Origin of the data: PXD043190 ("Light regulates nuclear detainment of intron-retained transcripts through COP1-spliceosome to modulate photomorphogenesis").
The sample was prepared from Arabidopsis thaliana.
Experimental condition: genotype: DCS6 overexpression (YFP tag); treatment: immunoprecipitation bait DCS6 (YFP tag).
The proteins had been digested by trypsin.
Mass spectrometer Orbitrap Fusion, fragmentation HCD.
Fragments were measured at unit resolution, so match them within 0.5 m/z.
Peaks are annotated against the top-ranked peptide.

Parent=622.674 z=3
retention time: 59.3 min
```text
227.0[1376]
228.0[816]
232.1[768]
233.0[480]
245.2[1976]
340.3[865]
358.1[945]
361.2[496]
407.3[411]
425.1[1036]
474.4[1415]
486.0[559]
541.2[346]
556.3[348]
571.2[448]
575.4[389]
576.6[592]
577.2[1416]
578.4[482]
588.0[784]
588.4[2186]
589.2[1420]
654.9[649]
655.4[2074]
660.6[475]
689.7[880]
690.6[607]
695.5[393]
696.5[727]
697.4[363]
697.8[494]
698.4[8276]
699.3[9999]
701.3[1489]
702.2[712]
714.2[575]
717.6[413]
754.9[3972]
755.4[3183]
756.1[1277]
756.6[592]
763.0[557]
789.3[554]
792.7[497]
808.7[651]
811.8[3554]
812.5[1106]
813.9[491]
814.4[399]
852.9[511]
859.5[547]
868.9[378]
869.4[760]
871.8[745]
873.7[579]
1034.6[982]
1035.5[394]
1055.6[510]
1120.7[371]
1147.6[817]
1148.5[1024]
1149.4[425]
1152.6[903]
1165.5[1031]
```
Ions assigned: 698.4 [y13++] | 754.9 [y14++] | 811.8 [y15++] | 588.4 [y5] | 245.2 [b2] | 701.3 [y6] | 577.2 [y11++] | 474.4 [y4] | 227.0 [b2-H2O] | 1165.5 [b11] | 1034.6 [b10-H2O] | 358.1 [b3] | 1152.6 [y11] | 340.3 [b3-H2O] | 1147.6 [b11-H2O] | 232.1 [y2] | 702.2 [y6 isotope] | 654.9 [y12++] | 1055.6 [y10] | 361.2 [y3] | 814.4 [y7] | 1035.5 [b10-H2O isotope] | 868.9 [y16++]
Sequence: EDLISRPPSGLINIEGR
Conf.: 99%
Mods: none; Chemical formula: C80H136N24O27; Cleavages seen: 13 of 16; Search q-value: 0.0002; Residues whose order the peaks leave open: P8-G10, G16-R17